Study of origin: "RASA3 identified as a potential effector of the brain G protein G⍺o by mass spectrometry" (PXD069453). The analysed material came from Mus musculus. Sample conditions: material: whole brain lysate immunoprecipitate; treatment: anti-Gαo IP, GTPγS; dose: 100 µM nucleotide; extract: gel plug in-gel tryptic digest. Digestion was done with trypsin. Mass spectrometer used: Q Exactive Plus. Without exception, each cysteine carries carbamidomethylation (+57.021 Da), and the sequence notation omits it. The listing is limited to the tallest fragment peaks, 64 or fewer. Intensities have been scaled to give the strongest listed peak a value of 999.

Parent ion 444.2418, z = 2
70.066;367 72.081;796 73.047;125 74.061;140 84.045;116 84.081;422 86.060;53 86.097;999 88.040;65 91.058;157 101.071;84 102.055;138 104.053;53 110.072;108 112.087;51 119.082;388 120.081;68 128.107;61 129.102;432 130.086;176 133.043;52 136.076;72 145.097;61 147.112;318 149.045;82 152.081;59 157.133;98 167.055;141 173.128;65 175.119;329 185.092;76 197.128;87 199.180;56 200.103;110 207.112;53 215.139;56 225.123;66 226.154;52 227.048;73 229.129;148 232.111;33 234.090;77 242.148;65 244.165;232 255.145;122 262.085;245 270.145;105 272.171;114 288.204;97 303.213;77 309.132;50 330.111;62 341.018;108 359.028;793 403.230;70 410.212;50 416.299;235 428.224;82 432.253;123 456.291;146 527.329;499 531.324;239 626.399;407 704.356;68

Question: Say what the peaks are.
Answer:
175.119: y1
272.171: y2
456.291: y4
527.329: y5
626.399: y6
262.085: b2
255.145: y2-NH3
74.061: a1
234.090: a2
242.148: VAA internal
70.066: imm. P
72.081: imm. V
86.097: imm. L/I
112.087: imm. R-NH3
133.043: imm. C(cam)

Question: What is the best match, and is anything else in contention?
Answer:
1) TCVAAIPR - 99%

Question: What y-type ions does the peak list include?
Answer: y1, y2, y4, y5 and y6.